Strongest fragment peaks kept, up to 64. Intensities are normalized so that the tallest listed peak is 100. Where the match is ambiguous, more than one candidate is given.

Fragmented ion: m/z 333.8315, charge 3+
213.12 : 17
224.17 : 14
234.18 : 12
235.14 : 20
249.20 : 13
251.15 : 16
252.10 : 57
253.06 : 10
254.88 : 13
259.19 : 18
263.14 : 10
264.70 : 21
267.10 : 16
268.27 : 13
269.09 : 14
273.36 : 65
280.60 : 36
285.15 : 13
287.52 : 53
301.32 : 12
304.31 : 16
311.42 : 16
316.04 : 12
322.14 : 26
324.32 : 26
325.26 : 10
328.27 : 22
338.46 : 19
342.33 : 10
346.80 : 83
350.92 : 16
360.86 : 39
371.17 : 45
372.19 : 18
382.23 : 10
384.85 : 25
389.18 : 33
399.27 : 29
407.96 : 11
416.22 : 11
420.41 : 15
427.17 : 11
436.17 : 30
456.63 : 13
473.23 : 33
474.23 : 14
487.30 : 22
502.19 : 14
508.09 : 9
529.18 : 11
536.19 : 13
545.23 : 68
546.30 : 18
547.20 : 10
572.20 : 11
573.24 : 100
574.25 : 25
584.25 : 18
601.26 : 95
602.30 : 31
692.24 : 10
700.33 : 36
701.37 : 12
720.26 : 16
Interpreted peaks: 427.17 (y3 +FFN) | 322.14 (b3 +ALH) | 436.17 (b4 +N) | 573.24 (b5 +H) | 287.52 (b5^2) | 720.26 (b6 +F) | 360.86 (b6^2) | 574.25 (b5 13C)
Putative peptide: ALHNHFFN [90%]
PTMs: none
Formula: C47H62N14O11
Calculated mass: 998.4722 Da
Matched intensity: 19%
Bonds covered: 4 of 7
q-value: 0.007
Stretches of unproven order: A1-H3, F7-N8

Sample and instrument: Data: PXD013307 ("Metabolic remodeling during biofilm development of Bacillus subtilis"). Sample: Bacillus subtilis subsp. subtilis NCIB 3610 = ATCC 6051 = DSM 10. Sample conditions: strain: NCIB 3610; material: pellicle biofilm cells; time: 32 h. Proteolytic enzyme: trypsin. Fragmentation was done with HCD. MS2 resolution: low (0.5 m/z tolerance).